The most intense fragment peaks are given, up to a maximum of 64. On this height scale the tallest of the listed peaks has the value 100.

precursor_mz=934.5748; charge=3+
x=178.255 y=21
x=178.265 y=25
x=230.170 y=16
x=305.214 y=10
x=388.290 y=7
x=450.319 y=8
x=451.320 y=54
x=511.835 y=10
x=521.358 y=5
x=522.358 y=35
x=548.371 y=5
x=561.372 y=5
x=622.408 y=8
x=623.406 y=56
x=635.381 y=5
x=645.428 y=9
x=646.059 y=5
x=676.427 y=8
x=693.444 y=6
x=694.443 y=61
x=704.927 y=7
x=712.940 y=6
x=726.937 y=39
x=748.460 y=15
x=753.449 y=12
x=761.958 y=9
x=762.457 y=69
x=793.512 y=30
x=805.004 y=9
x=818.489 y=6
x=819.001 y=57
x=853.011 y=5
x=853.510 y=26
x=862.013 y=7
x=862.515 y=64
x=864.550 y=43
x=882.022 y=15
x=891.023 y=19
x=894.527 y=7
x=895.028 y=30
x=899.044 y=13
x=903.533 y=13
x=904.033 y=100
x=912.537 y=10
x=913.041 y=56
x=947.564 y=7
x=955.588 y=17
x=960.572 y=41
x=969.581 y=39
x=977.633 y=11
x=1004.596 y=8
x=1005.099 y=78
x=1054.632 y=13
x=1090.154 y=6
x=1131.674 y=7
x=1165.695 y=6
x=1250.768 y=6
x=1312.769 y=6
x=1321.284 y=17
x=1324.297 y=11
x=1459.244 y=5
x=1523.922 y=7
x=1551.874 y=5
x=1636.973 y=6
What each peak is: {"whole tag": 305.214, "y1": 451.320, "b3²⁺": 511.835, "y2": 522.358, "b4²⁺": 561.372, "y3": 623.406, "y4-H2O": 676.427, "y4": 694.443, "b7²⁺": 726.937, "b8-H2O²⁺": 753.449, "b8²⁺": 762.457, "y5": 793.512, "b9²⁺": 819.001, "b10-H2O²⁺": 853.510, "b10²⁺": 862.515, "y6": 864.550, "b11-H2O²⁺": 904.033, "b11²⁺": 913.041, "b12-H2O²⁺": 960.572, "b12²⁺": 969.581, "y7": 977.633, "b13²⁺": 1005.099, "b14²⁺": 1054.632, "b15²⁺": 1090.154, "b16-H2O²⁺": 1131.674, "b5": 1250.768}
Sequences that fit:
1. [TMTpro]-RK[TMTpro]EVETTALSTIAVATAK[TMTpro] (prob. 99%)
Mods: a TMTpro tag on the N-terminus, a TMTpro tag on K2 and a TMTpro tag on K18; Error: +6.5 ppm; Cleavages seen: 14 of 17; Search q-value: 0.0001; Protein's organism: Mus musculus; Measured neutral mass: 2800.703 Da; Order not shown by the fragments: R1-E3

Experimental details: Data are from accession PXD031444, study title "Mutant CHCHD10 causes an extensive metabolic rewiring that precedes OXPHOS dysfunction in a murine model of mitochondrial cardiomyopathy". The analysed material came from Mus musculus. Heart tissue was minced, homogenized and lysed in 9 M urea, 50 mM Tris pH 8 with phosphatase and protease inhibitors. LC-MS/MS was run on an Orbitrap Fusion Lumos. Sample details: material: heart. The peptides come from proteins digested with trypsin. The instrument in this experiment was Orbitrap Fusion Lumos; ions were fragmented by HCD.